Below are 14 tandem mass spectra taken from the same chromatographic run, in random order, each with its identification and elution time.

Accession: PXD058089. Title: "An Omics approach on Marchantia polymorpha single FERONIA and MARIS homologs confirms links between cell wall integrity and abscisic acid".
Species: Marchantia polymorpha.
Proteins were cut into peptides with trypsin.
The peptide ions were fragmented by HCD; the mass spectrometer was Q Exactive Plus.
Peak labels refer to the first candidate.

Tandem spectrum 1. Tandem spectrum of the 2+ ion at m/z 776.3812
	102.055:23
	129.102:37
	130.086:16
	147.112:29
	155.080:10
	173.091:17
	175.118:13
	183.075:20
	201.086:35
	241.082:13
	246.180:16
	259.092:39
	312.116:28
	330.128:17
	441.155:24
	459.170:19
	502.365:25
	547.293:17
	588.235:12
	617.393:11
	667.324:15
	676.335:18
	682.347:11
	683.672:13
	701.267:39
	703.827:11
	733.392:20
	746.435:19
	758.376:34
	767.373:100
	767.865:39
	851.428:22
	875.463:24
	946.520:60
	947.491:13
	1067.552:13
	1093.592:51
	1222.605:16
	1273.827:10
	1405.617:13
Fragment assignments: y1 +K (147.112), y2 +V (246.180), y4 +KK (502.365), y5 +D (617.393), y6 +E (746.435), y8 +AE (946.520), y9 +F (1093.592), y9++ (547.293), y11++ +EE (676.335), b2 +EA (201.086), b3 +E (330.128), b4 +E (459.170), y1-H2O (129.102), y1-NH3 (130.086), y11-H2O++ (667.324), b2-H2O (183.075), b3-H2O (312.116), b4-H2O (441.155), a1 (102.055), a2 (173.091), precursor-H2O++ (767.373), precursor-NH3++ (767.865), int. EE-H2O (241.082), int. EE (259.092)
Call: EAEEFAEEDKKVK
Confidence: very strong
Could also be: none close
RT (min): 26.2

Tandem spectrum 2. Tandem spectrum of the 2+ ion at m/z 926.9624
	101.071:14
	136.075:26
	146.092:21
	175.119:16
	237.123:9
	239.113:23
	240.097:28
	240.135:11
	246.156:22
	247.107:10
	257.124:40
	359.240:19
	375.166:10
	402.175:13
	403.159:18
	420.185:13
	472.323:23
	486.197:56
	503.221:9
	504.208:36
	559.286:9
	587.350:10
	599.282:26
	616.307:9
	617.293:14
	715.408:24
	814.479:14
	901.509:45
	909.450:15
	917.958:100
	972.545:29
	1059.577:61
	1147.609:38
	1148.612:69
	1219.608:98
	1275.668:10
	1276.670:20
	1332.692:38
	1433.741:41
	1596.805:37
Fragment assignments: y1 +R (175.119), y2 +A (246.156), y3 +I (359.240), y4 +I (472.323), y5 +D (587.350), y6 +Q (715.408), y7 +V (814.479), y8 +S (901.509), y9 +A (972.545), y10 +S (1059.577), y11 +C(cam) (1219.608), y12 +L (1332.692), y13 +T (1433.741), y14 +Y (1596.805), b2 +QQ (257.124), b3 +Y (420.185), b2-H2O (239.113), b2-NH3 (240.097), b3-H2O (402.175), b3-NH3 (403.159), b4-H2O (503.221), b4-NH3 (504.208), b5-H2O (616.307), b5-NH3 (617.293), a1 (101.071), precursor-H2O++ (917.958), int. TLC(cam) (375.166), Y immonium (136.075)
Call: QQYTLC(cam)SASVQDIIAR
Confidence: very strong
Could also be: none close
RT (min): 80.7

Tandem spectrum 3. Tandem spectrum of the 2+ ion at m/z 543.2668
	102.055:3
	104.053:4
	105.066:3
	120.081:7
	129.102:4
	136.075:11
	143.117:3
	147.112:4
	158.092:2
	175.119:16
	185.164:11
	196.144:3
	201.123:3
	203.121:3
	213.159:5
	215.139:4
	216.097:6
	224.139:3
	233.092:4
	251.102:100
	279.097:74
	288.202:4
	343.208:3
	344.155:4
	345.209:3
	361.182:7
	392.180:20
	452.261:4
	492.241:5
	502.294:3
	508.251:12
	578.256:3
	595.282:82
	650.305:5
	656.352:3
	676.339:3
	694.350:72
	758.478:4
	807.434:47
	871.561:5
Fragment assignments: y1 +R (175.119), y3 +GE (361.182), y4 +F (508.251), y5 +S (595.282), y6 +V (694.350), y7 +L (807.434), b2 +DY (279.097), b3 +L (392.180), y1-NH3 (158.092), y3-NH3 (344.155), y5-NH3 (578.256), y6-H2O (676.339), a2 (251.102), int. LV-CO (185.164), int. LV (213.159), E immonium (102.055), F immonium (120.081), Y immonium (136.075)
Call: DYLVSFGER
Confidence: very strong
Could also be: none close
RT (min): 74.5

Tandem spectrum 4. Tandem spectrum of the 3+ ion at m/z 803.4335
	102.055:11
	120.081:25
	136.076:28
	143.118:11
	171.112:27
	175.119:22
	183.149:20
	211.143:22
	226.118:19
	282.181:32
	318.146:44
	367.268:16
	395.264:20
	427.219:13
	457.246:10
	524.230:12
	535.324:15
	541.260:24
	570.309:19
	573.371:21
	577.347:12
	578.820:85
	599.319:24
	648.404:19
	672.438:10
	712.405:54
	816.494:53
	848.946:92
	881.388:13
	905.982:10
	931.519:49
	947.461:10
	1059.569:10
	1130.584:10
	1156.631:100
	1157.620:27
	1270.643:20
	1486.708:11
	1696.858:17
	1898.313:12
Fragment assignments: y1 +R (175.119), y5 (573.371), y6 +V (672.438), y8 +GS (816.494), y9 +D (931.519), y10 +Q (1059.569), y11 +P (1156.631), y11++ (578.820), y16++ (848.946), b2 +GL (171.112), b3 +M(ox) (318.146), b6 +PLA (599.319), b7 +I (712.405), y11-NH3++ (570.309), b6-CH4SO (535.324), b7-CH4SO (648.404), a2 (143.118), int. PL-CO (183.149), int. PL (211.143), int. PQ (226.118), int. PLA (282.181), int. PLAI (395.264), int. PLSE (427.219), int. PLSEN (541.260), E immonium (102.055)
Call: GLM(ox)PLAIPLSENPQDGSVTALLR
Confidence: very strong
Could also be: none close
RT (min): 93.8

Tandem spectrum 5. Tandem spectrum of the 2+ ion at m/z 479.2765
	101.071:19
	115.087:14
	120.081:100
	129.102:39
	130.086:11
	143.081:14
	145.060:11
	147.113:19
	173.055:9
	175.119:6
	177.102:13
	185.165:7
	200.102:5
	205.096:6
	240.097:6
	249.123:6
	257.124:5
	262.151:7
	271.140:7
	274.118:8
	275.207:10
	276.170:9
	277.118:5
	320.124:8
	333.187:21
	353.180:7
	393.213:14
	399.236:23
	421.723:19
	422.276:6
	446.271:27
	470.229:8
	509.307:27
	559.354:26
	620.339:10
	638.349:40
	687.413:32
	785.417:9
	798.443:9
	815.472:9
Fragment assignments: y1 +R (175.119), y2 +S (262.151), y3 +A (333.187), y4 +L (446.271), y5 +L (559.354), y6 +Q (687.413), y7 +Q (815.472), b2 +AA (143.081), b3 +Q (271.140), y7-NH3 (798.443), y7-H2O++ (399.236), a2 (115.087), Q immonium (101.071)
Call: AAQQLLASR
Confidence: very strong
Could also be: none close
RT (min): 33.4

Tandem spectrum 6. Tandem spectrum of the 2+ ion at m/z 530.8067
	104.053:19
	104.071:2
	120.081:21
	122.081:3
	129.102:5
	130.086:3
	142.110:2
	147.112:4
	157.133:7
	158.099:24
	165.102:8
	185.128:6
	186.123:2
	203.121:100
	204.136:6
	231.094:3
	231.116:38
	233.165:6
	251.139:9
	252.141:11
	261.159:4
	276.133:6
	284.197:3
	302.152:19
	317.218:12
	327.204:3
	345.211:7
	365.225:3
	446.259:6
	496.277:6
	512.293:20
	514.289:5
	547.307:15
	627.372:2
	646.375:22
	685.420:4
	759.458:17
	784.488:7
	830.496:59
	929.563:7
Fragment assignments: y1 +K (147.112), y2 +G (204.136), y3 +L (317.218), y4 +E (446.259), y5 +T (547.307), y6 +V (646.375), y7 +I (759.458), y8 +A (830.496), y9 +V (929.563), b2 +MV (231.116), b3 +A (302.152), y1-H2O (129.102), y1-NH3 (130.086), y2-H2O (186.123), a2 (203.121), int. AI-CO (157.133), int. AI (185.128), int. VAI (284.197), M immonium (104.053)
Call: MVAIVTELGK
Confidence: very strong
Could also be: none close
RT (min): 74.3

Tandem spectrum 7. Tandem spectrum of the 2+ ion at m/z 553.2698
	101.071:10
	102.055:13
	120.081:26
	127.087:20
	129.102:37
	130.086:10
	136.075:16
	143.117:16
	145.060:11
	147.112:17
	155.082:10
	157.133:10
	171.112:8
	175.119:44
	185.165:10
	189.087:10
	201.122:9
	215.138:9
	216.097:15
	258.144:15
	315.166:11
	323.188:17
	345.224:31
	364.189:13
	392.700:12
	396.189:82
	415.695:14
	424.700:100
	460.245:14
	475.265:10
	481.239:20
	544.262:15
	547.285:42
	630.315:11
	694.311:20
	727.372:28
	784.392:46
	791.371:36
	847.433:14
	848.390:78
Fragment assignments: y1 +R (175.119), y3 +GL (345.224), y4 +D (460.245), y5 +S (547.285), y6 +M(ox) (694.311), y7 +P (791.371), y7++ (396.189), y8 +G (848.390), y8++ (424.700), y9++ +I (481.239), b2 +SG (145.060), b3 +I (258.144), b4 +G (315.166), y6-CH4SO (630.315), y7-CH4SO (727.372), y7-CH4SO++ (364.189), y8-CH4SO (784.392), y8-CH4SO++ (392.700), y8-H2O++ (415.695), precursor-H2O++ (544.262), int. GP-CO (127.087), int. GI-CO (143.117), int. GP (155.082), int. GI (171.112)
Call: SGIGPM(ox)SDGLR
Confidence: very strong
Could also be: none close
RT (min): 38.2

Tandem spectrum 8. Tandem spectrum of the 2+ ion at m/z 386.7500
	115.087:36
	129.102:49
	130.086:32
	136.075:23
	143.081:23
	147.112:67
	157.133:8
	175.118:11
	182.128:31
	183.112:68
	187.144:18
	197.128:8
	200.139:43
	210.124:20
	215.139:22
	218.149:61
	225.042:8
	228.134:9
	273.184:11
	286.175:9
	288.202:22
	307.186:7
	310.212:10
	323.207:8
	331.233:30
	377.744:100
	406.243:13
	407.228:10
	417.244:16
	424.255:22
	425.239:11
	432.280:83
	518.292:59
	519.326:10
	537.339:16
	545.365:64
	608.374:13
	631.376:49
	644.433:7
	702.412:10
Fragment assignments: y1 +K (147.112), y2 +A (218.149), y3 +L (331.233), y4 +T (432.280), y5 +I (545.365), y5++ (273.184), y6 +V (644.433), b2 +QV (228.134), y1-H2O (129.102), y1-NH3 (130.086), b2-H2O (210.124), b3-H2O (323.207), b4-H2O (424.255), b4-NH3 (425.239), b5-H2O (537.339), b6-H2O (608.374), a2 (200.139), precursor-H2O++ (377.744), int. IT-CO (187.144), int. IT-H2O (197.128), int. IT (215.139), int. TLA (286.175)
Call: QVITLAK
Confidence: very strong
Could also be: none close
Further peaks fit a co-eluting peptide: AALTELR/2 at m/z 387.23, with b2 (143.081), y1 (175.118), y2 (288.202), y3 (417.244), y4 (518.292), y5 (631.376), y6 (702.412)
RT (min): 36.7

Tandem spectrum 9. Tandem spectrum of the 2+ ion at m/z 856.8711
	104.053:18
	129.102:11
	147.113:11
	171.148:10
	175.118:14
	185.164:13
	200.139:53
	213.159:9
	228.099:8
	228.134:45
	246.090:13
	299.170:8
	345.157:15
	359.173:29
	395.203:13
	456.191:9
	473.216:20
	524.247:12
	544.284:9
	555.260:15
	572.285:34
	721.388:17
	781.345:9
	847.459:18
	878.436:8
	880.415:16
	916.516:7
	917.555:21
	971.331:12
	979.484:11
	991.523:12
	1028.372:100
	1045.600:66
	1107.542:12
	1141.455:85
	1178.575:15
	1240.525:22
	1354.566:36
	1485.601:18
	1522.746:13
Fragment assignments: y3 +YRG (395.203), y4 +E (524.247), y9 (1028.372), y10 +I (1141.455), y11 +V (1240.525), y12 +N (1354.566), y13 +M (1485.601), b2 +NL (228.134), b3 +M (359.173), b4 +N (473.216), b5 +V (572.285), b4-NH3 (456.191), b5-NH3 (555.260), a2 (200.139), int. VI-CO (185.164), int. VI (213.159), int. MN (246.090), int. MNV (345.157), M immonium (104.053)
Call: NLMNVIGDC(cam)GDEYRG
Confidence: very strong
Could also be: none close
RT (min): 78.4

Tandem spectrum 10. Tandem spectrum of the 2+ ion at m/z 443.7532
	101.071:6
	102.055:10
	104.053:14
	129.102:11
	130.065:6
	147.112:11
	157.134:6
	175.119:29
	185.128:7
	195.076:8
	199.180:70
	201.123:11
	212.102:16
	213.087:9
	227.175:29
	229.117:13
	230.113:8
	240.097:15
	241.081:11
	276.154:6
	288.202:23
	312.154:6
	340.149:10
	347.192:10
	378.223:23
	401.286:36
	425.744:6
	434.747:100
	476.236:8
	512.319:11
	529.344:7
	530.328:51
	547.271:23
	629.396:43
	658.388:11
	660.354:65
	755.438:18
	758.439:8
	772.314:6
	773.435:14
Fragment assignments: y1 +R (175.119), y2 +L (288.202), y3 +L (401.286), y4 +E (530.328), y5 +V (629.396), y6 +E (758.439), y4-H2O (512.319), b2-H2O (240.097), b2-NH3 (241.081), b3-NH3 (340.149), a1 (101.071), a2 (230.113), precursor-H2O++ (434.747), int. EV-CO (201.123), int. EV (229.117), E immonium (102.055)
Call: QEVELLR
Confidence: very strong
Could also be: none close
Further peaks fit a co-eluting peptide: LLLAEAEK/2 at m/z 443.77, with y1 (147.112), b2 (227.175), y2 (276.154), y3 (347.192), y4 (476.236), y5 (547.271), y6 (660.354), y7 (773.435)
RT (min): 46.7

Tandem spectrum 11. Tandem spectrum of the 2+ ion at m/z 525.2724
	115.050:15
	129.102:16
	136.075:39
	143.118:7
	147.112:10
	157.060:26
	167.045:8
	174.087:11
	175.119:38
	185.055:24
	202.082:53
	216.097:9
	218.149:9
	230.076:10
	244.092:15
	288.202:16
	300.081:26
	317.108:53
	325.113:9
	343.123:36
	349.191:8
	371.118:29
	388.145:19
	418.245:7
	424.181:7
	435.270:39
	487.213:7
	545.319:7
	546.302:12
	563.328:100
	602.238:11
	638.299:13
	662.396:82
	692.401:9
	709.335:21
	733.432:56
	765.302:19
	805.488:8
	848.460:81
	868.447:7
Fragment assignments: y1 +R (175.119), y2 +I (288.202), y3 +F (435.270), y4 +Q (563.328), y5 +V (662.396), y6 +A (733.432), y7 +D (848.460), b2 +SN (202.082), b3 +D (317.108), b4 +A (388.145), b5 +V (487.213), y3-NH3 (418.245), y4-H2O (545.319), y4-NH3 (546.302), b2-NH3 (185.055), b3-NH3 (300.081), b4-NH3 (371.118), a2 (174.087), int. ND (230.076)
Call: SNDAVQFIR
Confidence: very strong
Could also be: none close
RT (min): 53.5

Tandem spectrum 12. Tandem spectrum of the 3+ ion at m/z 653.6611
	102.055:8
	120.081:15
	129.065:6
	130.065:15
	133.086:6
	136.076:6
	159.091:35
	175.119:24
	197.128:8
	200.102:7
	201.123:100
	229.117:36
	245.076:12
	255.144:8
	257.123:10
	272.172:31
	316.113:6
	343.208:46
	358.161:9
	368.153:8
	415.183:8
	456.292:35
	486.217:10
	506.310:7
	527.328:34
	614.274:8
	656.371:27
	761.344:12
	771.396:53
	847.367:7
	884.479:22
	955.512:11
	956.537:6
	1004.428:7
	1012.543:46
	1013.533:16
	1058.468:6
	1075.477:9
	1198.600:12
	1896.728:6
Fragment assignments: y1 +R (175.119), y2 +P (272.172), y3 +A (343.208), y4 +L (456.292), y5 +A (527.328), y6 +E (656.371), y7 +D (771.396), y8 +L (884.479), y9 +A (955.512), y10 +G (1012.543), y11 +W (1198.600), b2 +DI (229.117), b3 +E (358.161), b4 +G (415.183), b5 +A (486.217), b6 +Q (614.274), b7 +F (761.344), b9 +WG (1004.428), b10 +A (1075.477), y2-NH3 (255.144), b10-NH3 (1058.468), a2 (201.123), int. GA (129.065), int. AQ (200.102), int. DE (245.076), int. GAQ (257.123), int. DEA (316.113), E immonium (102.055), F immonium (120.081), W immonium (159.091)
Call: DIEGAQFWGALDEALAPR
Confidence: very strong
Could also be: none close
RT (min): 98.1

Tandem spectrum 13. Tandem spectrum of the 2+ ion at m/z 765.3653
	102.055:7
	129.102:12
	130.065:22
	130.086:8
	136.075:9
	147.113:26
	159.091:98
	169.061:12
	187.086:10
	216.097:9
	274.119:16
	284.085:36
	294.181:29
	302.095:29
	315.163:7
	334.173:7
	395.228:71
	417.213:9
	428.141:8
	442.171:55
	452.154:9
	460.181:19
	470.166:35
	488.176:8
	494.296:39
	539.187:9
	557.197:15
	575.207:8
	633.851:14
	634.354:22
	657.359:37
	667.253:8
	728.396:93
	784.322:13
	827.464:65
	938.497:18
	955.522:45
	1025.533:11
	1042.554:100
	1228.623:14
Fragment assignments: y1 +K (147.113), y2 +F (294.181), y3 +T (395.228), y4 +V (494.296), y5 +Y (657.359), y6 +A (728.396), y7 +V (827.464), y8 +Q (955.522), y9 +S (1042.554), y10 +W (1228.623), b3 +EGD (302.095), b4 +W (488.176), b5 +S (575.207), y1-H2O (129.102), y1-NH3 (130.086), y8-NH3 (938.497), y9-NH3 (1025.533), b2-H2O (169.061), b3-H2O (284.085), b4-H2O (470.166), b5-H2O (557.197), b7-H2O (784.322), a1 (102.055), a4 (460.181), int. SQ (216.097), int. WS (274.119), int. SQV (315.163), int. VAY (334.173), Y immonium (136.075), W immonium (159.091)
Call: EGDWSQVAYVTFK
Confidence: very strong
Could also be: none close
RT (min): 82.7

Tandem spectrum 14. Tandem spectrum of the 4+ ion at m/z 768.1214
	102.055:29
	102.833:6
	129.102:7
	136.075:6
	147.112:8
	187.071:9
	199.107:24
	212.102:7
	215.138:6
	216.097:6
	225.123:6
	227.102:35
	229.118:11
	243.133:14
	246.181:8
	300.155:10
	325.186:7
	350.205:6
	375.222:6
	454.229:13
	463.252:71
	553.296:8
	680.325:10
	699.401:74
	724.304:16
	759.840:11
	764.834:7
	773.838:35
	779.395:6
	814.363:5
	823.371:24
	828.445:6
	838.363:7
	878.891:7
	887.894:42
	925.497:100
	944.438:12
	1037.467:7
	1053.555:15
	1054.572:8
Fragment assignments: y1 +K (147.112), y2 +V (246.181), y3 +E (375.222), y6 +PNI (699.401), y6++ (350.205), y7 +E (828.445), y8 +P (925.497), y8++ (463.252), y10 +GA (1053.555), b12++ (724.304), b13++ +V (773.838), b14++ +V (823.371), b15++ +E (887.894), b16++ +L (944.438), b18++ +EG (1037.467), y1-H2O (129.102), b2-NH3 (227.102), b13-H2O++ (764.834), b14-H2O++ (814.363), b15-H2O++ (878.891), int. EG (187.071), int. PN (212.102), int. EL-CO (215.138), int. EL-H2O (225.123), int. VE (229.118), int. EL (243.133), int. LEG (300.155), int. PNI (325.186), int. EPNI (454.229), int. PNIEV (553.296), int. PEPNIE (680.325), E immonium (102.055), Y immonium (136.075)
Call: DKFM(ox)SDGKEETYVVELEGAPEPNIEVK
Confidence: very strong
Could also be: none close
RT (min): 79.6